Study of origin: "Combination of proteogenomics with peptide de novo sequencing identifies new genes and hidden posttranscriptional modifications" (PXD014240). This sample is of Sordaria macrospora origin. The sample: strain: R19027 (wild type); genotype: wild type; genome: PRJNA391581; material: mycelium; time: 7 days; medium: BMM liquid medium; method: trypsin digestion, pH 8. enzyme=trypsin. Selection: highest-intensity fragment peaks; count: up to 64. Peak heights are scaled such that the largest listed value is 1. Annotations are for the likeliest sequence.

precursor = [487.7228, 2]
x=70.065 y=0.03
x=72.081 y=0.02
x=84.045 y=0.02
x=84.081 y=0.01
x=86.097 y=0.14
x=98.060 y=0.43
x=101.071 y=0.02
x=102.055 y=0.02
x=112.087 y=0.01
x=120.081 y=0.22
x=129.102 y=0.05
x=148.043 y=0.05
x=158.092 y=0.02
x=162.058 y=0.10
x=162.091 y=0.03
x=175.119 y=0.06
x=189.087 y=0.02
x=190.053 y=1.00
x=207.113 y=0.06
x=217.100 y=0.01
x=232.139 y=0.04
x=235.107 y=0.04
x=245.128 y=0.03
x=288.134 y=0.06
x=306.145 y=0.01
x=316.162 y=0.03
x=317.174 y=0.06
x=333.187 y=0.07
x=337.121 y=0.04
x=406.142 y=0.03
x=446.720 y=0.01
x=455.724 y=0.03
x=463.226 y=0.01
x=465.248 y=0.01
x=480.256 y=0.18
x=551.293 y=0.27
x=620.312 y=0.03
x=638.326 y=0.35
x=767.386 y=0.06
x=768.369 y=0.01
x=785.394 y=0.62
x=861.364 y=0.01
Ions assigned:
m/z 112.09: imm. R-NH3
m/z 120.08: imm. F
m/z 158.09: y1-NH3+
m/z 162.06: a1+
m/z 175.12: y1+
m/z 190.05: b1+
m/z 207.11: internal-FS-CO
m/z 232.14: y2+
m/z 235.11: internal-FS
m/z 288.13: internal-FSA-H2O
m/z 306.15: internal-FSA
m/z 316.16: y3-NH3+
m/z 333.19: y3+
m/z 337.12: b2+
m/z 406.14: b3-H2O+
m/z 455.72: p-CH4SO++
m/z 463.23: y4-NH3+
m/z 480.26: y4+
m/z 551.29: y5+
m/z 620.31: y6-H2O+
m/z 638.33: y6+
m/z 767.39: y7-H2O+
m/z 768.37: y7-NH3+
m/z 785.39: y7+
Proposed sequence: [Acetyl]-M[Oxidation]FSAFTGR
How sure: 0.99
Close rivals: none close
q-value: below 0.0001
Protein: Oxysterol-binding protein (SMACR_06422, A0A8S8ZH84)
Position in protein: 1-8
Taxon: Sordaria macrospora
Measured neutral mass: 973.431 Da